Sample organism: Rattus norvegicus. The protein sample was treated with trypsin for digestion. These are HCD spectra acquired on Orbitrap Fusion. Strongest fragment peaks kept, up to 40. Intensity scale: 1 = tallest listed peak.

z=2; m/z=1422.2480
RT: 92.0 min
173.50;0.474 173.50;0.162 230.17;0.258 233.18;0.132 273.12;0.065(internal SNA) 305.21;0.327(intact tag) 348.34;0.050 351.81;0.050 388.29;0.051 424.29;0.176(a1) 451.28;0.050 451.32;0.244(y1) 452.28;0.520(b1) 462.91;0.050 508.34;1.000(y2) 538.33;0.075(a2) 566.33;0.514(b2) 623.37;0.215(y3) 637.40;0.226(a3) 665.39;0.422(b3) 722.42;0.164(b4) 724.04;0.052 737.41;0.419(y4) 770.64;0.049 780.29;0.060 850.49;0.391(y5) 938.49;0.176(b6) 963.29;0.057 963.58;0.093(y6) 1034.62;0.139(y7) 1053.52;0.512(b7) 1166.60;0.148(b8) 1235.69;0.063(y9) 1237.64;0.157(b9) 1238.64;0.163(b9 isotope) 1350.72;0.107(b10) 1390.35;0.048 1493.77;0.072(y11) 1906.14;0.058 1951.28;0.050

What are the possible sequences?
- [+304.2071]-FNVGTDDIAIEESNAIINDGK[+304.2071] (99%)

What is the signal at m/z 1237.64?
The peak at m/z 1237.64 comes from b9, that is, the first 9 residues (FNVGTDDIA), charge 1+.

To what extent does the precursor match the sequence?
Computed m/z 1422.2496, giving -1.1 ppm error.

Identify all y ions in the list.
y1, y2, y3, y4, y5, y6, y7, y9 and y11.